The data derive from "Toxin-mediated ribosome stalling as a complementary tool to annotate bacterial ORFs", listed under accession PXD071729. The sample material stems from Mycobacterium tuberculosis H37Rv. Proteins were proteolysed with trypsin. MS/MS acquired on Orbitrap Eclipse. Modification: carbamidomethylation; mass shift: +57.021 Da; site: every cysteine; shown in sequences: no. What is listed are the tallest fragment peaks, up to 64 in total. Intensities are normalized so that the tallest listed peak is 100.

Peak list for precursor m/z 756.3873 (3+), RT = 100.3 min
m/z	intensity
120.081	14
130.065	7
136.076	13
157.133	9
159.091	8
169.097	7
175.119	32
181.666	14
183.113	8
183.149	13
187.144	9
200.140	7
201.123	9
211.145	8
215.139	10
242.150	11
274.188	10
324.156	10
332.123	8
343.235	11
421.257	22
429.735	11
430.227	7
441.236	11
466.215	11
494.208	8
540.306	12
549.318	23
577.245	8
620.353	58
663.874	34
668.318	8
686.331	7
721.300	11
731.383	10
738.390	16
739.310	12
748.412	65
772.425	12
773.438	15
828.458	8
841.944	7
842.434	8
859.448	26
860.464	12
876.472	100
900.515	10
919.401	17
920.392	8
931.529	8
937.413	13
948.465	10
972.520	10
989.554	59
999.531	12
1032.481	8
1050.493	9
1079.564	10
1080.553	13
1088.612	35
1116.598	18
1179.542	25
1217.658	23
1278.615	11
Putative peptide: AAMGYTGSPTIEVLQQAQFVR
Estimated confidence: very strong, 99%
Mass error: -0.7 ppm; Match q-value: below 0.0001; Species: Mycobacterium tuberculosis; Neutral mass: 2266.140 Da; Order taken from the database: A1-Y5, T6-S8, P9-T10
Identified fragments:
120.081: imm(F)
136.076: imm(Y)
175.119: y1
187.144: int(TI-28)
215.139: int(TI)
242.150: int(LQ)
274.188: y2
421.257: y3
430.227: y7-17^2+
441.236: int(PTIE)
466.215: a5
494.208: b5
540.306: int(PTIEV)
549.318: y4
577.245: b6-18
620.353: y5
721.300: b8-18
731.383: y6-17
739.310: b8
748.412: y6
859.448: y7-17
876.472: y7
919.401: b10-18
937.413: b10
972.520: y8-17
989.554: y8
1032.481: b11-18
1050.493: b11
1088.612: y9
1179.542: b12
1217.658: y10
1278.615: b13